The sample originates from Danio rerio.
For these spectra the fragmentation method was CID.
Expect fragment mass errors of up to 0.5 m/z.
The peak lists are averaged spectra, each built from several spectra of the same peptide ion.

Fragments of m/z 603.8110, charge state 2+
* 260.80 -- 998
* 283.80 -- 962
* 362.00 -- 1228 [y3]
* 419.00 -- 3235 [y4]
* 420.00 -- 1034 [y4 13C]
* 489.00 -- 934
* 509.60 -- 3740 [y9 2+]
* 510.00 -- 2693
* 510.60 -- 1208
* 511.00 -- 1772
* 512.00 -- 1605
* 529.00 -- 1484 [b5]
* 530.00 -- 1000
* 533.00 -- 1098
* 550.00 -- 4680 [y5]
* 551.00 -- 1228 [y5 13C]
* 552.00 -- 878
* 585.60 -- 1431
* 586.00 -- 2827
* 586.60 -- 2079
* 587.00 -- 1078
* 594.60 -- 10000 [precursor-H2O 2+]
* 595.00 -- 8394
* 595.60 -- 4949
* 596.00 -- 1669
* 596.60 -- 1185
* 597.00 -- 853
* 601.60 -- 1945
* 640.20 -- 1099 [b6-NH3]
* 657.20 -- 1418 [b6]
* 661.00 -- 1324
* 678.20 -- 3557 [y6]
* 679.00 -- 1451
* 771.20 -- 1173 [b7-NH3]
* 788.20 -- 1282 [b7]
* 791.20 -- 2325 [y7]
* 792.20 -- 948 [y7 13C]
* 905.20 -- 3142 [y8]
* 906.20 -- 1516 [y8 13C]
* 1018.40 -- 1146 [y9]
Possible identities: {"STINLQMGTNK": "99%"}
Modified residues: none
Molecular formula: C49H87N15O18S
Residues the ladder does not order: S1-T2, T9-K11